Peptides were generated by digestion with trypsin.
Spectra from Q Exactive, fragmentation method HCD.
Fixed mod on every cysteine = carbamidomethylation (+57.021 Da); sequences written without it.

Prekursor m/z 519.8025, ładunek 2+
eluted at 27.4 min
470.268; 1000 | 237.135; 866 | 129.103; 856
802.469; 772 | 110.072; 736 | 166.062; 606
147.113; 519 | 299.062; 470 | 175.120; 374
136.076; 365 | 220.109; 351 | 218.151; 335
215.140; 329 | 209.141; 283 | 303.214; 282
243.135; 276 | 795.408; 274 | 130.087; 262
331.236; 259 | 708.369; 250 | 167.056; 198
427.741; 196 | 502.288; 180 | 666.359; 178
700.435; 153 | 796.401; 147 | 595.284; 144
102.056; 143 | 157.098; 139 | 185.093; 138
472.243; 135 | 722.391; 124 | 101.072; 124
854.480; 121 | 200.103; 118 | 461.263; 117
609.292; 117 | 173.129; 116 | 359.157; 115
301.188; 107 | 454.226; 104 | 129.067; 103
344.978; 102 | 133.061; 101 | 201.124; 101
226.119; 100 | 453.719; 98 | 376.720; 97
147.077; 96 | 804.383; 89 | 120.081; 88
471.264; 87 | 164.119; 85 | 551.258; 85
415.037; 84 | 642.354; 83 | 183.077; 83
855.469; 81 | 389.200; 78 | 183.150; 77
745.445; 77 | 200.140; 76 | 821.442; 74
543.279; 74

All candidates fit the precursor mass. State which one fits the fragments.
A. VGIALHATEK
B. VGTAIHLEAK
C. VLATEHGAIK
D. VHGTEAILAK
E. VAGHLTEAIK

VHGTEAILAK, choice D.

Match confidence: confident
Interpreted peaks: 102.056 is imm E, 110.072 is imm H, 129.103 is y_1-H2O, 130.087 is y_1-NH3, 147.113 is y_1, 200.140 is y_2-H2O, 201.124 is y_2-NH3, 209.141 is a_2, 218.151 is y_2, 237.135 is b_2, 331.236 is y_3, 359.157 is internal GTEA, 461.263 is y_9-H2O++, 470.268 is y_9++, 595.284 is b_6, 708.369 is b_7, 745.445 is y_7, 802.469 is y_8